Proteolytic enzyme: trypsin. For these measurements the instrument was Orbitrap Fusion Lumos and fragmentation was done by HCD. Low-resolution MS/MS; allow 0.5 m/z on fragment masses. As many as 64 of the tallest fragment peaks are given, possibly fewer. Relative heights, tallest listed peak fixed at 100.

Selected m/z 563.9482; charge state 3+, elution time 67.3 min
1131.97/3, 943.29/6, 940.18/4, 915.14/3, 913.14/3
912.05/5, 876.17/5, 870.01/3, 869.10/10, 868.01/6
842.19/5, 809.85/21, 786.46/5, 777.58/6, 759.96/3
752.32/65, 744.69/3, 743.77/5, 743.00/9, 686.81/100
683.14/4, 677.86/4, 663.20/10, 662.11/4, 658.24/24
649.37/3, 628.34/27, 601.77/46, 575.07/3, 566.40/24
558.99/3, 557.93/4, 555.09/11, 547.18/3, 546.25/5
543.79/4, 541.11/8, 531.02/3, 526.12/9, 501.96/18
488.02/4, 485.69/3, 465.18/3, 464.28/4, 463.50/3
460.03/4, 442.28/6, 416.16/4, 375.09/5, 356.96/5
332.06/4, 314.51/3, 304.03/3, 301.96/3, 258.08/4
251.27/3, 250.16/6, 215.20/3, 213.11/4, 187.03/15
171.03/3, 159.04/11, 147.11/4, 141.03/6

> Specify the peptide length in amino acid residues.
16 residues long.

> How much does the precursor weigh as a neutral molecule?
Take the m/z, subtract 1.00728, multiply what remains by 3, and you get 1688.823 Da.

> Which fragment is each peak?
y_1 (147.11) | y_3 (416.16) | y_5 (628.34) | y_7 (842.19) | y_8 (943.29) | y_10 2+ (566.40) | y_11 2+ (601.77) | y_12 2+ (658.24) | y_13 2+ (686.81) | y_14 2+ (752.32) | y_14 3+ (501.96) | y_15 2+ (809.85) | b_2 (187.03) | b_4 (375.09) | b_5 (488.02) | b_4-H2O (356.96) | b_6-H2O (541.11) | a_2 (159.04) | y_6 or y_14-H2O 2+ (743.00)

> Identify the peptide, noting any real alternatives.
ADMGLAGMTVDPDRLK (prob. 0.99)

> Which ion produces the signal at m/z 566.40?
The peak at m/z 566.40 is assigned to y_10 2+, which represents the last 10 residues (GMTVDPDRLK), charge 2+.

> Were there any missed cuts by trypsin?
Yes, 1; the enzyme did not cut after R14.